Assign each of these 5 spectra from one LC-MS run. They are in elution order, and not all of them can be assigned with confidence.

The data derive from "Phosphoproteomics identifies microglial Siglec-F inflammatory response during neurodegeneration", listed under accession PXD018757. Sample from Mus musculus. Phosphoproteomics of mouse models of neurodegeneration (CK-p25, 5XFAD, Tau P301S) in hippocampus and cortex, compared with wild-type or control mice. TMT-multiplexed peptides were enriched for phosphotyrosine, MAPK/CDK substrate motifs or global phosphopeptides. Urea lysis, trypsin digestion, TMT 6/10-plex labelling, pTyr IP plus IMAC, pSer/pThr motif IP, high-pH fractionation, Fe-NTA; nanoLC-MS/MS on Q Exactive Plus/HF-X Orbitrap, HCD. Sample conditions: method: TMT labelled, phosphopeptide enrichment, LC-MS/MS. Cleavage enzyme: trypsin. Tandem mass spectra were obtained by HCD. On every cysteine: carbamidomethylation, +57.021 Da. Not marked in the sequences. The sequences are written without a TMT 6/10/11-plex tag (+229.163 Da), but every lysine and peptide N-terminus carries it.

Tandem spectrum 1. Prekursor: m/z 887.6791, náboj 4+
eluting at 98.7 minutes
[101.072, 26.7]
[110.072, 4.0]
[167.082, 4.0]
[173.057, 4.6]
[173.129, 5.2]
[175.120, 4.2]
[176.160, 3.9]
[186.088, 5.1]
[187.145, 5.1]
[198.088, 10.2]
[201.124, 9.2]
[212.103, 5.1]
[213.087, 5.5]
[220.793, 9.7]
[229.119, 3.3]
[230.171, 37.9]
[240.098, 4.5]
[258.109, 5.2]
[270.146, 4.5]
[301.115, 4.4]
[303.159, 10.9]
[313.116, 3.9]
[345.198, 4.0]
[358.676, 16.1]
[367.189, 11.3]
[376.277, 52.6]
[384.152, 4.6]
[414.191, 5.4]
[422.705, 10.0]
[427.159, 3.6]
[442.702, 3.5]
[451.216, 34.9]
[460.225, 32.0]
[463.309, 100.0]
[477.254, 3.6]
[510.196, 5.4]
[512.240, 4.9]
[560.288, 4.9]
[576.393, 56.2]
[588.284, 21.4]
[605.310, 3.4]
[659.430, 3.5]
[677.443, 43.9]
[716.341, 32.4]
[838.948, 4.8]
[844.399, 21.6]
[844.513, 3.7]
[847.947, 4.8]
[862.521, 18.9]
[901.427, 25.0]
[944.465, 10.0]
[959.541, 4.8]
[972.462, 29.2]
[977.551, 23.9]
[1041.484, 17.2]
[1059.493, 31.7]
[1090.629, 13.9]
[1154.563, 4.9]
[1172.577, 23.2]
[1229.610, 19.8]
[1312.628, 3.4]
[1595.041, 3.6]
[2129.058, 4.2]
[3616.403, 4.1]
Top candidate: DDQQQGASLGTSQDNS(+79.97)QTSSLIDGQTLSK - 30% or DDQQQGASLGTSQDNSQTS(+79.97)SLIDGQTLSK - 20% or DDQQQGASLGTSQDNSQTSS(+79.97)LIDGQTLSK - 15% or DDQQQGASLGTSQDNSQT(+79.97)SSLIDGQTLSK - 15%
The site of the modification is ambiguous.
Annotation for the leading candidate:
[101.072, 26.7] <immonium Q>
[110.072, 4.0] <unknown>
[167.082, 4.0] <unknown>
[173.057, 4.6] <internal DG>
[173.129, 5.2] <internal SL-CO>
[175.120, 4.2] <unknown>
[176.160, 3.9] <unknown>
[186.088, 5.1] <internal QG>
[187.145, 5.1] <unknown>
[198.088, 10.2] <unknown>
[201.124, 9.2] <internal SL>
[212.103, 5.1] <unknown>
[213.087, 5.5] <unknown>
[220.793, 9.7] <unknown>
[229.119, 3.3] <internal ID>
[230.171, 37.9] <tag ion>
[240.098, 4.5] <unknown>
[258.109, 5.2] <unknown>
[270.146, 4.5] <unknown>
[301.115, 4.4] <internal DGQ>
[303.159, 10.9] <unknown>
[313.116, 3.9] <unknown>
[345.198, 4.0] <b1>
[358.676, 16.1] <unknown>
[367.189, 11.3] <unknown>
[376.277, 52.6] <y1>
[384.152, 4.6] <unknown>
[414.191, 5.4] <unknown>
[422.705, 10.0] <unknown>
[427.159, 3.6] <unknown>
[442.702, 3.5] <unknown>
[451.216, 34.9] <unknown>
[460.225, 32.0] <b2>
[463.309, 100.0] <y2>
[477.254, 3.6] <unknown>
[510.196, 5.4] <unknown>
[512.240, 4.9] <unknown>
[560.288, 4.9] <a3>
[576.393, 56.2] <y3>
[588.284, 21.4] <b3>
[605.310, 3.4] <unknown>
[659.430, 3.5] <y4-H2O>
[677.443, 43.9] <y4>
[716.341, 32.4] <b4>
[838.948, 4.8] <unknown>
[844.399, 21.6] <b5>
[844.513, 3.7] <y6-H2O>
[847.947, 4.8] <unknown>
[862.521, 18.9] <y6>
[901.427, 25.0] <b6>
[944.465, 10.0] <y15++>
[959.541, 4.8] <y7-H2O>
[972.462, 29.2] <b7>
[977.551, 23.9] <y7>
[1041.484, 17.2] <b8-H2O>
[1059.493, 31.7] <b8>
[1090.629, 13.9] <y8>
[1154.563, 4.9] <b9-H2O>
[1172.577, 23.2] <b9>
[1229.610, 19.8] <unknown>
[1312.628, 3.4] <b11-H2O>
[1595.041, 3.6] <unknown>
[2129.058, 4.2] <unknown>
[3616.403, 4.1] <unknown>

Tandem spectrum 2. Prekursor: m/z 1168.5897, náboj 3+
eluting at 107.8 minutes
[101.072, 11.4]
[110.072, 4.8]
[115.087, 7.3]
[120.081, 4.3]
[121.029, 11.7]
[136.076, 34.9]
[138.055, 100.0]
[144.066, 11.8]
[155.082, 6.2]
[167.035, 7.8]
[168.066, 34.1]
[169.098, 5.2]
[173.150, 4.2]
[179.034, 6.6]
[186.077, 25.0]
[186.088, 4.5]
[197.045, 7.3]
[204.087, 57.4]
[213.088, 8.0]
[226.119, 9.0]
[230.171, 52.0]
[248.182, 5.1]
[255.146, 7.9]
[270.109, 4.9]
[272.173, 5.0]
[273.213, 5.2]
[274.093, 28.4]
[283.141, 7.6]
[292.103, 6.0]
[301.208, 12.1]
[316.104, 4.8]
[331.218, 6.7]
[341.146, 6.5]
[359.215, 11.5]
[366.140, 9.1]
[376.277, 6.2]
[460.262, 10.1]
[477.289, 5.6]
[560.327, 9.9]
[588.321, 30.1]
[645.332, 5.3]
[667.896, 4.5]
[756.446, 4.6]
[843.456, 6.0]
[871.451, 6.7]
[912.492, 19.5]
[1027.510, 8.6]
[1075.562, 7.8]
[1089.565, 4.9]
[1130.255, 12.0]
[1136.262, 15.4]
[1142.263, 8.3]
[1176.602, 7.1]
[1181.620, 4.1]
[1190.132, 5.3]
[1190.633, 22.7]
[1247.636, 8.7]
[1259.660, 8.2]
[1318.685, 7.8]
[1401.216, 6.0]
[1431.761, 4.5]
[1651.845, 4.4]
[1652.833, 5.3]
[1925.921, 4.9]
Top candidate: ETQPWSS(+79.97)PKGSEGYLAATYPAVGQTSPR - 75% or ETQPWS(+79.97)SPKGSEGYLAATYPAVGQTSPR - 20%
The site of the modification is ambiguous.
Species: Mus musculus
Annotation for the leading candidate:
[101.072, 11.4] <immonium Q>
[110.072, 4.8] <unknown>
[115.087, 7.3] <unknown>
[120.081, 4.3] <unknown>
[121.029, 11.7] <unknown>
[136.076, 34.9] <immonium Y>
[138.055, 100.0] <unknown>
[144.066, 11.8] <unknown>
[155.082, 6.2] <unknown>
[167.035, 7.8] <unknown>
[168.066, 34.1] <unknown>
[169.098, 5.2] <unknown>
[173.150, 4.2] <unknown>
[179.034, 6.6] <unknown>
[186.077, 25.0] <unknown>
[186.088, 4.5] <unknown>
[197.045, 7.3] <unknown>
[204.087, 57.4] <unknown>
[213.088, 8.0] <unknown>
[226.119, 9.0] <unknown>
[230.171, 52.0] <tag ion>
[248.182, 5.1] <unknown>
[255.146, 7.9] <y2-NH3>
[270.109, 4.9] <unknown>
[272.173, 5.0] <y2>
[273.213, 5.2] <unknown>
[274.093, 28.4] <unknown>
[283.141, 7.6] <unknown>
[292.103, 6.0] <unknown>
[301.208, 12.1] <unknown>
[316.104, 4.8] <unknown>
[331.218, 6.7] <a1>
[341.146, 6.5] <unknown>
[359.215, 11.5] <b1>
[366.140, 9.1] <unknown>
[376.277, 6.2] <unknown>
[460.262, 10.1] <b2>
[477.289, 5.6] <unknown>
[560.327, 9.9] <a3>
[588.321, 30.1] <b3>
[645.332, 5.3] <y6>
[667.896, 4.5] <unknown>
[756.446, 4.6] <unknown>
[843.456, 6.0] <a5>
[871.451, 6.7] <b5>
[912.492, 19.5] <y9>
[1027.510, 8.6] <b7-H3PO4>
[1075.562, 7.8] <y10>
[1089.565, 4.9] <unknown>
[1130.255, 12.0] <unknown>
[1136.262, 15.4] <unknown>
[1142.263, 8.3] <unknown>
[1176.602, 7.1] <y11>
[1181.620, 4.1] <y21-NH3++>
[1190.132, 5.3] <y21++>
[1190.633, 22.7] <unknown>
[1247.636, 8.7] <y12>
[1259.660, 8.2] <unknown>
[1318.685, 7.8] <y13>
[1401.216, 6.0] <unknown>
[1431.761, 4.5] <y14>
[1651.845, 4.4] <y16>
[1652.833, 5.3] <unknown>
[1925.921, 4.9] <unknown>

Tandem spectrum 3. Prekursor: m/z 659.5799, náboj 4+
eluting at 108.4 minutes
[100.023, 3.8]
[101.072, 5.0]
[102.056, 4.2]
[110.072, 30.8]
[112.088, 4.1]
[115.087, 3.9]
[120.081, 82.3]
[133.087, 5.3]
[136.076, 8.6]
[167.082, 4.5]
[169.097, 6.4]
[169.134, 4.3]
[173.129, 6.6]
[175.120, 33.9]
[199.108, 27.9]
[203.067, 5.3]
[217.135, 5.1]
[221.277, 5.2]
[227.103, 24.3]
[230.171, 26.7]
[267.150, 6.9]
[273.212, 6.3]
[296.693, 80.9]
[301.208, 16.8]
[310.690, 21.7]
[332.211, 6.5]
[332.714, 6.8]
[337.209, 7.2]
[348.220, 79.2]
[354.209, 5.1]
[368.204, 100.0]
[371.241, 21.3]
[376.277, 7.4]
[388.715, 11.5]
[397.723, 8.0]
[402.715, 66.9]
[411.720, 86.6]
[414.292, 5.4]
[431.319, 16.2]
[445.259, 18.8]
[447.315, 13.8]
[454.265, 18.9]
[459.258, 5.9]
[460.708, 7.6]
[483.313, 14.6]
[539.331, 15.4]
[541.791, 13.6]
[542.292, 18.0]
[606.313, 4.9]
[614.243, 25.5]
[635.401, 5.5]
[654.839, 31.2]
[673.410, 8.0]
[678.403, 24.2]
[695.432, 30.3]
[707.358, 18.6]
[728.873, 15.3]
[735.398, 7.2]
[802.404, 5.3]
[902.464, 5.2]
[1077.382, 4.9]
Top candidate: ALS(+79.97)HDSIFFPESGQDPARPVR - 99%
Modifications: phosphorylation on S3
Theoretical neutral mass: 2634.2795 Da
Bonds covered: 9 of 20
Species: Mus musculus
Annotation:
[100.023, 3.8] <unknown>
[101.072, 5.0] <immonium Q>
[102.056, 4.2] <immonium E>
[110.072, 30.8] <immonium H>
[112.088, 4.1] <immonium R-NH3>
[115.087, 3.9] <unknown>
[120.081, 82.3] <immonium F>
[133.087, 5.3] <unknown>
[136.076, 8.6] <unknown>
[167.082, 4.5] <unknown>
[169.097, 6.4] <internal PA>
[169.134, 4.3] <unknown>
[173.129, 6.6] <unknown>
[175.120, 33.9] <y1>
[199.108, 27.9] <internal PE-CO>
[203.067, 5.3] <internal DS>
[217.135, 5.1] <unknown>
[221.277, 5.2] <unknown>
[227.103, 24.3] <internal PE>
[230.171, 26.7] <tag ion>
[267.150, 6.9] <unknown>
[273.212, 6.3] <a1>
[296.693, 80.9] <unknown>
[301.208, 16.8] <b1>
[310.690, 21.7] <b4-H3PO4++>
[332.211, 6.5] <unknown>
[332.714, 6.8] <unknown>
[337.209, 7.2] <unknown>
[348.220, 79.2] <y6++>
[354.209, 5.1] <unknown>
[368.204, 100.0] <b5-H3PO4++>
[371.241, 21.3] <y3>
[376.277, 7.4] <unknown>
[388.715, 11.5] <unknown>
[397.723, 8.0] <unknown>
[402.715, 66.9] <unknown>
[411.720, 86.6] <b6-H3PO4++>
[414.292, 5.4] <b2>
[431.319, 16.2] <unknown>
[445.259, 18.8] <unknown>
[447.315, 13.8] <unknown>
[454.265, 18.9] <unknown>
[459.258, 5.9] <unknown>
[460.708, 7.6] <b6++>
[483.313, 14.6] <b3-H3PO4>
[539.331, 15.4] <unknown>
[541.791, 13.6] <y10++>
[542.292, 18.0] <y10++ isotope>
[606.313, 4.9] <y11++>
[614.243, 25.5] <internal PESGQD>
[635.401, 5.5] <unknown>
[654.839, 31.2] <y12++>
[673.410, 8.0] <unknown>
[678.403, 24.2] <y6-NH3>
[695.432, 30.3] <y6>
[707.358, 18.6] <unknown>
[728.873, 15.3] <unknown>
[735.398, 7.2] <b5-H3PO4>
[802.404, 5.3] <unknown>
[902.464, 5.2] <unknown>
[1077.382, 4.9] <unknown>

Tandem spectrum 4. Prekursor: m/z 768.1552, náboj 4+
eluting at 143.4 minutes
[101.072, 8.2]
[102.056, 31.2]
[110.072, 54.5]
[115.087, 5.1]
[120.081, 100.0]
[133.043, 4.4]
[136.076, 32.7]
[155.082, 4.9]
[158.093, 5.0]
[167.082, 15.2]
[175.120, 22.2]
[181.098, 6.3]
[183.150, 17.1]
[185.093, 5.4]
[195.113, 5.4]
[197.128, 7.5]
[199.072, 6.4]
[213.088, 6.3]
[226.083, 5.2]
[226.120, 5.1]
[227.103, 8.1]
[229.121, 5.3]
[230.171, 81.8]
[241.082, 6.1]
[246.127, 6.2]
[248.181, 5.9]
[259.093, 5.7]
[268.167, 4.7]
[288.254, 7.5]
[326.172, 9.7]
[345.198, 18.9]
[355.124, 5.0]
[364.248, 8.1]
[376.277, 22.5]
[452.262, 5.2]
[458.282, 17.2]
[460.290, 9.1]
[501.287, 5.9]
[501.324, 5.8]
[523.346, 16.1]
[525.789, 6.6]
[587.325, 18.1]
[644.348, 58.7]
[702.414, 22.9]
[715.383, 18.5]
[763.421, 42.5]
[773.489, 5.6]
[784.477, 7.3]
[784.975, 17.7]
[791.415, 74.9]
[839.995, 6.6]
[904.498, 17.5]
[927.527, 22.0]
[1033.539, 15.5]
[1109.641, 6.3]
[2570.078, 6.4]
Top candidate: DIEGFLEENQTKLS(+79.97)PQELTALR - 98%
Modifications: phosphorylation on S14
Theoretical neutral mass: 3068.5837 Da
Bonds covered: 11 of 21
Species: Mus musculus
Annotation:
[101.072, 8.2] <immonium Q>
[102.056, 31.2] <immonium E>
[110.072, 54.5] <unknown>
[115.087, 5.1] <unknown>
[120.081, 100.0] <immonium F>
[133.043, 4.4] <unknown>
[136.076, 32.7] <unknown>
[155.082, 4.9] <unknown>
[158.093, 5.0] <y1-NH3>
[167.082, 15.2] <unknown>
[175.120, 22.2] <y1>
[181.098, 6.3] <unknown>
[183.150, 17.1] <unknown>
[185.093, 5.4] <unknown>
[195.113, 5.4] <unknown>
[197.128, 7.5] <unknown>
[199.072, 6.4] <unknown>
[213.088, 6.3] <unknown>
[226.083, 5.2] <unknown>
[226.120, 5.1] <internal PQ>
[227.103, 8.1] <unknown>
[229.121, 5.3] <unknown>
[230.171, 81.8] <tag ion>
[241.082, 6.1] <internal EE-H2O>
[246.127, 6.2] <unknown>
[248.181, 5.9] <unknown>
[259.093, 5.7] <internal EE>
[268.167, 4.7] <unknown>
[288.254, 7.5] <unknown>
[326.172, 9.7] <unknown>
[345.198, 18.9] <b1>
[355.124, 5.0] <unknown>
[364.248, 8.1] <unknown>
[376.277, 22.5] <unknown>
[452.262, 5.2] <unknown>
[458.282, 17.2] <b2>
[460.290, 9.1] <y4>
[501.287, 5.9] <unknown>
[501.324, 5.8] <unknown>
[523.346, 16.1] <unknown>
[525.789, 6.6] <unknown>
[587.325, 18.1] <b3>
[644.348, 58.7] <b4>
[702.414, 22.9] <y6>
[715.383, 18.5] <unknown>
[763.421, 42.5] <a5>
[773.489, 5.6] <unknown>
[784.477, 7.3] <y12-H3PO4++>
[784.975, 17.7] <unknown>
[791.415, 74.9] <b5>
[839.995, 6.6] <unknown>
[904.498, 17.5] <b6>
[927.527, 22.0] <y8>
[1033.539, 15.5] <b7>
[1109.641, 6.3] <y10-H3PO4>
[2570.078, 6.4] <unknown>

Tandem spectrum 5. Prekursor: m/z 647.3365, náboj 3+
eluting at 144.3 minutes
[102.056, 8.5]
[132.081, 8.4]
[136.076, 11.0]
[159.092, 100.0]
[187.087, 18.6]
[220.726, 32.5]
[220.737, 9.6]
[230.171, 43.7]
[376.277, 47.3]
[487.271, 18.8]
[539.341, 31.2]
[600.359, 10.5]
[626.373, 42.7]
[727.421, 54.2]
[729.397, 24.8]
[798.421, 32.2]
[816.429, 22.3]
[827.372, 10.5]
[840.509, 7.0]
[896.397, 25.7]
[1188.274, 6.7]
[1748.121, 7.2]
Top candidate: STS(+79.97)LESWLTSYK - 40% or S(+79.97)TSLESWLTSYK - 30% or ST(+79.97)SLESWLTSYK - 30%
The site of the modification is ambiguous.
Species: Mus musculus
Annotation for the leading candidate:
[102.056, 8.5] <immonium E>
[132.081, 8.4] <unknown>
[136.076, 11.0] <immonium Y>
[159.092, 100.0] <immonium W>
[187.087, 18.6] <unknown>
[220.726, 32.5] <unknown>
[220.737, 9.6] <unknown>
[230.171, 43.7] <tag ion>
[376.277, 47.3] <y1>
[487.271, 18.8] <b3-H3PO4>
[539.341, 31.2] <y2>
[600.359, 10.5] <b4-H3PO4>
[626.373, 42.7] <y3>
[727.421, 54.2] <y4>
[729.397, 24.8] <b5-H3PO4>
[798.421, 32.2] <unknown>
[816.429, 22.3] <b6-H3PO4>
[827.372, 10.5] <b5>
[840.509, 7.0] <y5>
[896.397, 25.7] <b6-H2O>
[1188.274, 6.7] <unknown>
[1748.121, 7.2] <unknown>